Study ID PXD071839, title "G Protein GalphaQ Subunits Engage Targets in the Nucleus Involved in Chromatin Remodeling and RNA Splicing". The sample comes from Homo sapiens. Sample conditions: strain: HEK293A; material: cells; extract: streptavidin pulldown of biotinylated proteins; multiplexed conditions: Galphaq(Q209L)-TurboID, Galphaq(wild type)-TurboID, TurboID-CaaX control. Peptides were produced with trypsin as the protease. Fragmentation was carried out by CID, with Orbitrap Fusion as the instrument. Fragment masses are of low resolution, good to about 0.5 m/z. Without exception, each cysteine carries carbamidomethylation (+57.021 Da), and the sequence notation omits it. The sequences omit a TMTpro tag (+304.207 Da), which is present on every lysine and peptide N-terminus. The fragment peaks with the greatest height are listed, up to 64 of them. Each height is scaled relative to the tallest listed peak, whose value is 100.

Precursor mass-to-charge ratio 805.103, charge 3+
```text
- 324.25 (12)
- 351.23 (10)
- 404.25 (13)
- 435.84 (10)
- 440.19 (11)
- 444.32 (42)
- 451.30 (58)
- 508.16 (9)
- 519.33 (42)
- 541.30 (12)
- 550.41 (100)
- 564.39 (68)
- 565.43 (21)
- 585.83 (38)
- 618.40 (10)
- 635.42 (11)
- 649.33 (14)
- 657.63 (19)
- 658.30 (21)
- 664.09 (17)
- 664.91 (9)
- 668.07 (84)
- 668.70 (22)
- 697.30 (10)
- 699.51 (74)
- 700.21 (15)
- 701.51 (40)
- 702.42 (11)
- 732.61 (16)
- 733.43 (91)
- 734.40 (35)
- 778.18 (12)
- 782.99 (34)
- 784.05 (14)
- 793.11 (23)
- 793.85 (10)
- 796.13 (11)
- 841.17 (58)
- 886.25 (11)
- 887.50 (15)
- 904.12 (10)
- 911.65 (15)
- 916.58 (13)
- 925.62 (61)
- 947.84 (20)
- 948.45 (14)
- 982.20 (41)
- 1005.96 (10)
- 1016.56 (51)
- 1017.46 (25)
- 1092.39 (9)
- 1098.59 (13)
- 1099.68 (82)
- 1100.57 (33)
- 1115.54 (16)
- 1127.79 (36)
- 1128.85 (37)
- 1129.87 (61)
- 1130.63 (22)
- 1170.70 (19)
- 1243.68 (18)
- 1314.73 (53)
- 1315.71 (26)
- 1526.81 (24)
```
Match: VDVN[+0.9840]APDVQAPDWHLK
Probability correct: 0.98
PTMs: deamidation on N4 | Elemental formula: C97[13C]14H171N23[15N]4O32 | Calculated monoisotopic mass: 2412.2935 Da | Backbone bonds with an ion: 12 of 15 | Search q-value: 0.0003 | Protein match: Neuroblast differentiation-associated protein AHNAK (AHNAK, Q09666) | Protein positions: 2494-2509 | Precursor neutral mass: 2412.287 Da | Order not shown by the fragments: A5-D7, P11-D12
Ion assignments: y1 at 451.30; y2 at 564.39; y3 at 701.51; y3^2+ at 351.23; y4 at 887.50; y4^2+ at 444.32; y6 at 1099.68; y6^2+ at 550.41; y7 at 1170.70; y7^2+ at 585.83; y9^2+ at 699.51; y12^2+ at 841.17; y14^2+ at 947.84; y15^2+ at 1005.96; b1 at 404.25; b2 at 519.33; b3 at 618.40; b4 at 733.43; b7 at 1016.56; b8 at 1115.54; b9 at 1243.68; b10 at 1314.73; b10^2+ at 658.30; b12 at 1526.81; b14^2+ at 925.62; b15^2+ at 982.20; b8-17 at 1098.59; b14-18^2+ at 916.58; y2 13C at 565.43; y3 13C at 702.42; b4 13C at 734.40; b7 13C at 1017.46; y6 13C at 1100.57; b10 13C at 1315.71